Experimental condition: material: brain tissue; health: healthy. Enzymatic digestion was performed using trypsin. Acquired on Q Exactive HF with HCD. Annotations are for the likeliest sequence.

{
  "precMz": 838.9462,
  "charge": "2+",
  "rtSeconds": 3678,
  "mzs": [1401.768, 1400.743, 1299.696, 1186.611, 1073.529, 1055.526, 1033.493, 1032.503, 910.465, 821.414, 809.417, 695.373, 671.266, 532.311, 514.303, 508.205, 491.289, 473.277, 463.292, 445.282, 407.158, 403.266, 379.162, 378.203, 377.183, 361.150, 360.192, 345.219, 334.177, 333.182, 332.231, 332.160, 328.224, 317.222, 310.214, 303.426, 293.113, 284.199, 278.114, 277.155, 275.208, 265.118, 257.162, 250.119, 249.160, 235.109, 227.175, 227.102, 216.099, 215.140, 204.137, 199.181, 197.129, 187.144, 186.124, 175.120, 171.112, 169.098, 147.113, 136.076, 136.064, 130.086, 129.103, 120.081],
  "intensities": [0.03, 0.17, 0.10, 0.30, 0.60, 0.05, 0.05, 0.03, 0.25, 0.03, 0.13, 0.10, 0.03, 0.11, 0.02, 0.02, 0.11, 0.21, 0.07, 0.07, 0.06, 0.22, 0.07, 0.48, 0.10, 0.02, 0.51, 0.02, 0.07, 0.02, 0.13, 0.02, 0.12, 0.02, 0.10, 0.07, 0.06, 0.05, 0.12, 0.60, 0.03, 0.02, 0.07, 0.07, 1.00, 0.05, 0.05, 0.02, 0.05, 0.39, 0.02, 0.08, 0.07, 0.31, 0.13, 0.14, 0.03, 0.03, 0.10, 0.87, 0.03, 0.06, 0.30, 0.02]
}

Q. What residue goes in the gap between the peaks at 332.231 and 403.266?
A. The residue mass of alanine (A) is 71.037, which matches the gap of 71.035.

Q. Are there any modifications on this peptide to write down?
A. No, none to report.

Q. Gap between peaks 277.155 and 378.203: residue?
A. It works out to 101.048, which fits threonine (T) (residue mass 101.048).

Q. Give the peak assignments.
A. 129.103 = y1-H2O; 130.086 = y1-NH3; 136.076 = immonium Y; 147.113 = y1; 186.124 = int(GK); 187.144 = int(IT-CO); 197.129 = int(IT-H2O); 199.181 = int(LI-CO); 215.140 = int(IT); 216.099 = int(TN); 227.175 = int(LI); 249.160 = a2; 250.119 = int(NY-CO); 257.162 = int(AGK); 265.118 = int(YT); 275.208 = y2; 277.155 = b2; 278.114 = int(NY); 293.113 = int(YE); 310.214 = int(ITL-H2O); 328.224 = int(ITL); 332.231 = y3; 360.192 = b3-H2O; 361.150 = int(YTN-H2O); 378.203 = b3; 379.162 = int(YTN); 403.266 = y4; 407.158 = int(NYE); 463.292 = a4; 473.277 = b4-H2O; 491.289 = b4; 508.205 = int(TNYE); 514.303 = y5-H2O; 532.311 = y5; 695.373 = y6; 809.417 = y7; 910.465 = y8; 1055.526 = y9-H2O; 1073.529 = y9; 1186.611 = y10; 1299.696 = y11; 1400.743 = y12

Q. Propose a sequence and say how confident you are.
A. YITLIYTNYEAGKK
Confidence: confident, 99%

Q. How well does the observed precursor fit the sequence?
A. With a calculated m/z of 838.9483, the error comes to -2.5 ppm.

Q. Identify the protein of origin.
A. glutathione transferase (GSTP1, A0ABI7Z468), residues 332 to 345.

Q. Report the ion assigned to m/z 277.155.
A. m/z 277.155 represents b2, namely the first 2 residues (YI), charge 1+.

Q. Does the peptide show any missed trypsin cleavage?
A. The sequence shows 1: after K13.